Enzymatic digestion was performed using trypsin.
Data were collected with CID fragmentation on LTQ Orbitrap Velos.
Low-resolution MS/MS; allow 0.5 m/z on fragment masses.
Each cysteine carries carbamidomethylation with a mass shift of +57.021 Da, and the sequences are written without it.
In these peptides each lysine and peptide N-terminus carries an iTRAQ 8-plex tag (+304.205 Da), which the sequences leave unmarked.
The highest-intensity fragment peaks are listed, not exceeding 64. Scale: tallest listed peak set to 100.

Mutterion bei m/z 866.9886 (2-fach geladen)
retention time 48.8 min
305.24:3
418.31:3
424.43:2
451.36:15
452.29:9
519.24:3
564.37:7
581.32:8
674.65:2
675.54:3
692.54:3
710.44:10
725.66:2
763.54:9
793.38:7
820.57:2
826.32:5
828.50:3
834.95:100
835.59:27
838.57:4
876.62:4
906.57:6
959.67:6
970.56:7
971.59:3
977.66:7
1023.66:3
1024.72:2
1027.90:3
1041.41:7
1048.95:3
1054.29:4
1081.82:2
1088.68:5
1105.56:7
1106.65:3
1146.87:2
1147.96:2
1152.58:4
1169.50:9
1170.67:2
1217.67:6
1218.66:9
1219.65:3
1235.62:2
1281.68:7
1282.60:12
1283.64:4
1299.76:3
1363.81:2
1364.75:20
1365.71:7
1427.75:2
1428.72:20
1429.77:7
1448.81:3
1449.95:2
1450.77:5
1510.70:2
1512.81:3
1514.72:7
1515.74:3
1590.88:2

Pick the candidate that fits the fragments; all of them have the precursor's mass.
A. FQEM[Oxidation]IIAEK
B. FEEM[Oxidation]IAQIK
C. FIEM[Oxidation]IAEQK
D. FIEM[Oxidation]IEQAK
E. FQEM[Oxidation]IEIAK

Choice B (FEEM[Oxidation]IAQIK). Matched b and y ions by option: 5 for A, 15 for B, 4 for C, 4 for D and 5 for E.

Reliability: 0.99
Ion assignments: 424.43 [a1], 451.36 [y1], 452.29 [b1], 564.37 [y2], 581.32 [b2], 692.54 [y3], 710.44 [b3], 763.54 [y4], 876.62 [y5], 970.56 [b5], 971.59 [b5 iso1], 1023.66 [y6], 1024.72 [y6 iso1], 1041.41 [b6], 1169.50 [b7], 1170.67 [b7 iso1], 1281.68 [y8], 1282.60 [b8], 1283.64 [b8 iso1]